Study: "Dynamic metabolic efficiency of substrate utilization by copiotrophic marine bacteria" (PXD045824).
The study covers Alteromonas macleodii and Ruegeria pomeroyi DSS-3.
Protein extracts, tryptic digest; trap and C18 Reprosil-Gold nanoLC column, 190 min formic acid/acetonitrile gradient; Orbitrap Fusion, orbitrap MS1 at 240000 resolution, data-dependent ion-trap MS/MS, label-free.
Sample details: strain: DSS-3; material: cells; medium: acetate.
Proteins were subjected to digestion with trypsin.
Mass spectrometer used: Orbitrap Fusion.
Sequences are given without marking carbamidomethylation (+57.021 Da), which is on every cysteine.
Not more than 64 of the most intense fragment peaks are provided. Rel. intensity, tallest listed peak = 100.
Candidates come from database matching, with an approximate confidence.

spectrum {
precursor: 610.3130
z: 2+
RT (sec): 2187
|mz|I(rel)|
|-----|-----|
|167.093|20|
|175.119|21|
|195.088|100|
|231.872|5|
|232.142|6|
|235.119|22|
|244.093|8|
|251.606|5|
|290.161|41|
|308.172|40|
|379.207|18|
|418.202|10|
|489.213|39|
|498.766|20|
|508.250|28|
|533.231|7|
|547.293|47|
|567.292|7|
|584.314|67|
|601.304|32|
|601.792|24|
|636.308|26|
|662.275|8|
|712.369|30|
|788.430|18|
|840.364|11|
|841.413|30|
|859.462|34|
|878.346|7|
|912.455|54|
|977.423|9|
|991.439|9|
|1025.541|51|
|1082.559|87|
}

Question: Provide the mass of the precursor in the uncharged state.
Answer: 1218.611 Da = 2 × (m/z − 1.00728).

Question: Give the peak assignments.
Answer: 167.093 a2 | 175.119 y1 | 195.088 b2 | 290.161 b3-18 | 308.172 b3 | 379.207 b4 | 508.250 b5 | 567.292 y6-17 | 584.314 y6 | 601.304 precursor-18^2+ | 601.792 precursor-17^2+ | 636.308 b6 | 712.369 y7 | 841.413 y8 | 912.455 y9 | 1025.541 y10 | 1082.559 y11

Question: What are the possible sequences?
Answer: HGLAEQPSGPAR
Estimated confidence: confident

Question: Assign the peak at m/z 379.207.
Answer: The peak at m/z 379.207 is the ion b4, which here means the first 4 residues (HGLA), charge 1+.